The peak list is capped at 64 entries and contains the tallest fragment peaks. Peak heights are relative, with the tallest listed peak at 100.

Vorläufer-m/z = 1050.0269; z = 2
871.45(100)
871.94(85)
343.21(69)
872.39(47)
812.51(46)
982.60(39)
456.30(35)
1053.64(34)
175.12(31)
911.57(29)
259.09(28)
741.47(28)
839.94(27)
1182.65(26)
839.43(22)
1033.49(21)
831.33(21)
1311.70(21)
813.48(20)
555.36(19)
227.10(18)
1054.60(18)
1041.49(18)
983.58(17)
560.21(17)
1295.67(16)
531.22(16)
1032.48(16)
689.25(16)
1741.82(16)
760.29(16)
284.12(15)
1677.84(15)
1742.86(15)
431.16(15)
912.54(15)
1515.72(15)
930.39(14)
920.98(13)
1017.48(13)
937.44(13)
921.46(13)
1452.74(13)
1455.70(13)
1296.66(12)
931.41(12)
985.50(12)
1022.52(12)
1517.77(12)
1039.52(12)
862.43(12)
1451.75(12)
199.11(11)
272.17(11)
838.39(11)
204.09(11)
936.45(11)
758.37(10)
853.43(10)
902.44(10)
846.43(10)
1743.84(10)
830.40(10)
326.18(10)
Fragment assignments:
* 175.12 = y1 +R
* 343.21 = y3 +PA
* 456.30 = y4 +L
* 555.36 = y5 +V
* 741.47 = y7 +SV
* 812.51 = y8 +A
* 911.57 = y9 +V
* 982.60 = y10 +A
* 1053.64 = y11 +A
* 871.45 = y17^2
* 920.98 = y18^2 +V
* 985.50 = y19^2 +E
* 259.09 = b2 +EE
* 862.43 = y17-H2O^2
* 1041.49 = parent-NH3^2
* 284.12 = internal PEG
* 431.16 = internal PEGM(+15.99)
* 560.21 = internal PEGM(+15.99)E
* 689.25 = internal PEGM(+15.99)EE
Candidate: EEVPEGM(+15.99)EEAAVASVVLPAR
Match probability: 0.99
Mods: oxidation on M7; Formula: C89H147N23O33S; Mass error: +6.7 ppm; Intensity explained: 43%; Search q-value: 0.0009; Taxon: Homo sapiens; Order taken from the database: P4-E9, S14-V15, P18-A19

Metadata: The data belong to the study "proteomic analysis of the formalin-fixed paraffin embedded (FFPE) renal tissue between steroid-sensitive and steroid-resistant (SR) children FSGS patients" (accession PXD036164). Biological source: Homo sapiens. The sample: material: kidney biopsy, formalin-fixed paraffin-embedded; clinical group: focal segmental glomerulosclerosis (children). Proteins were cut into peptides with trypsin. Which instrument and fragmentation? Q Exactive HF and HCD.